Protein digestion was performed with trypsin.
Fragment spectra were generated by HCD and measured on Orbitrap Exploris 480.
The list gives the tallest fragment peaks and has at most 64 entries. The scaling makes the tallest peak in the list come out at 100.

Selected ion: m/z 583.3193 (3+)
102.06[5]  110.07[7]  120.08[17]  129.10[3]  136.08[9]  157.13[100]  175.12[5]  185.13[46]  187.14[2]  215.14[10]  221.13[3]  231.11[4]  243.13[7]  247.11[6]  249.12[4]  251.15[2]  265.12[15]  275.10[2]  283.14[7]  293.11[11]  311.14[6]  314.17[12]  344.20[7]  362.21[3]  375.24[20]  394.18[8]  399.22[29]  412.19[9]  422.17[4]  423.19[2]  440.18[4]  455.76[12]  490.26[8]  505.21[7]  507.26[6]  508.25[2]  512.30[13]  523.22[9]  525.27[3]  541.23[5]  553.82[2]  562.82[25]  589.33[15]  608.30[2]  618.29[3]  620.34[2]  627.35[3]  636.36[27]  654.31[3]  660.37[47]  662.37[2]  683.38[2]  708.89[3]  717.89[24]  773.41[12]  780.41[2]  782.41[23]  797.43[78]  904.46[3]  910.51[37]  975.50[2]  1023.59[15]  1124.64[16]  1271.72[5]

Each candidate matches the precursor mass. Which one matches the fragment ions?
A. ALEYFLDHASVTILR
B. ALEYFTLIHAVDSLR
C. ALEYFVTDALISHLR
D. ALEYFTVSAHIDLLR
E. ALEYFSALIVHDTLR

The answer is ALEYFTLIHAVDSLR, option B.

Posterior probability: 99%
Peaks accounted for:
| m/z | ion |
|---|---|
| 102.06 | Imm-E |
| 110.07 | Imm-H |
| 120.08 | Imm-F |
| 136.08 | Imm-Y |
| 157.13 | a2 |
| 175.12 | y1 |
| 185.13 | b2 |
| 187.14 | int. TL-CO |
| 215.14 | int. TL |
| 221.13 | int. FT-CO |
| 231.11 | int. FT-H2O |
| 243.13 | int. LE |
| 249.12 | int. FT |
| 251.15 | int. IH |
| 265.12 | int. EY-CO |
| 275.10 | int. EY-H2O |
| 283.14 | int. YF-CO |
| 293.11 | int. EY |
| 311.14 | int. YF |
| 314.17 | b3 |
| 344.20 | int. FTL-H2O |
| 362.21 | int. FTL |
| 375.24 | y3 |
| 394.18 | int. YFT-H2O |
| 399.22 | y7^2 |
| 412.19 | int. YFT |
| 422.17 | int. EYF-H2O |
| 440.18 | int. EYF |
| 455.76 | y8^2 |
| 490.26 | y4 |
| 512.30 | y9^2 |
| 525.27 | int. YFTL |
| 541.23 | int. EYFT |
| 553.82 | y10-H2O^2 |
| 562.82 | y10^2 |
| 589.33 | y5 |
| 627.35 | y11-H2O^2 |
| 636.36 | y11^2 |
| 660.37 | y6 |
| 708.89 | y12-H2O^2 |
| 717.89 | y12^2 |
| 773.41 | y13-H2O^2 |
| 782.41 | y13^2 |
| 797.43 | y7 |
| 910.51 | y8 |
| 1023.59 | y9 |
| 1124.64 | y10 |
| 1271.72 | y11 |